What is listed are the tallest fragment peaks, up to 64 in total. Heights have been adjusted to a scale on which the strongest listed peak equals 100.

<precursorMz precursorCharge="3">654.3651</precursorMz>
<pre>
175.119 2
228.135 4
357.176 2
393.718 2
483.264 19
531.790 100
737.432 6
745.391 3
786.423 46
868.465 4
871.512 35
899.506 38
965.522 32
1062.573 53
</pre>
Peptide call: FRGPISQIPPMYSALKR
ID confidence: high
Calculated monoisotopic mass: 1960.0717 Da | Precursor mass error: +0.9 ppm | Matched intensity: 98% | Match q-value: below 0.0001 | From protein: tRNA pseudouridine synthase B (truB, A5W985) | Residues: 115-131 | Organism: Pseudomonas putida | Precursor neutral mass: 1960.073 Da
Peaks accounted for: 175.119: y1+ | 393.718: b7++ | 483.264: y8++ | 531.790: y9++ | 737.432: y6+ | 786.423: b7+ | 868.465: y7+ | 871.512: a8+ | 899.506: b8+ | 965.522: y8+ | 1062.573: y9+

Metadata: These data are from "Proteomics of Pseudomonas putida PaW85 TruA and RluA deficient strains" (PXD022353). The sample was obtained from Pseudomonas putida KT2440. Recorded for this sample: strain: PaW85 (KT2440 isogenic); material: whole cells; genotype: truA deletion; medium: M9 glucose + casamino acids; time: mid-log phase. Cleavage enzyme: trypsin. Instrument of acquisition: LTQ Orbitrap XL.